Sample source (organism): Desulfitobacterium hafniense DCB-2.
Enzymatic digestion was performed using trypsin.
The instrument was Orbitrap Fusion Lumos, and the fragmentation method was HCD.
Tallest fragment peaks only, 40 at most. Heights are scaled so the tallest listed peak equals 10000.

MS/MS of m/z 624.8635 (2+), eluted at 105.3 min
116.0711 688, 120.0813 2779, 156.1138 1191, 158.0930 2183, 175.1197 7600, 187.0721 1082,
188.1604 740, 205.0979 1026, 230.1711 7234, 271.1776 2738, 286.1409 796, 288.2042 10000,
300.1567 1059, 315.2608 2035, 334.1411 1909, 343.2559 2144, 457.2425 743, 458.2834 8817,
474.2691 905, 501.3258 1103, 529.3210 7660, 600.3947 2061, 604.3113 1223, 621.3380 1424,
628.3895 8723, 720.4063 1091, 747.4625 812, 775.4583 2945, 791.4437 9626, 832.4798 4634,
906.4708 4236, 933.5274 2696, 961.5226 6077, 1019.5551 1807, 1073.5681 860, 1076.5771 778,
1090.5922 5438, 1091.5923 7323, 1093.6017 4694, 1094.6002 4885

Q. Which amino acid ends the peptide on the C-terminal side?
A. Arginine, R.

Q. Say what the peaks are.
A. F immonium (120.0813) | y1-17 (158.0930) | y1 (175.1197) | DA internal (187.0721) | FG internal (205.0979) | whole tag (230.1711) | y2-17 (271.1776) | DAV internal (286.1409) | y2 (288.2042) | GEL internal (300.1567) | a1 (315.2608) | FGE internal (334.1411) | b1 (343.2559) | y4-17 (457.2425) | b2 (458.2834) | y4 (474.2691) | a3 (501.3258) | b3 (529.3210) | a4 (600.3947) | y5-17 (604.3113) | y5 (621.3380) | b4 (628.3895) | y6 (720.4063) | a5 (747.4625) | b5 (775.4583) | y7 (791.4437) | b6 (832.4798) | y8 (906.4708) | a7 (933.5274) | b7 (961.5226)

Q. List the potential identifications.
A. [+229.1629]-LDAVFGELR (prob. 0.99)

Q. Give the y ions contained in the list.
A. y1, y2, y4, y5, y6, y7 and y8.

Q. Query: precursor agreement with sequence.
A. We calculate m/z 624.8611, so the error is +3.8 ppm.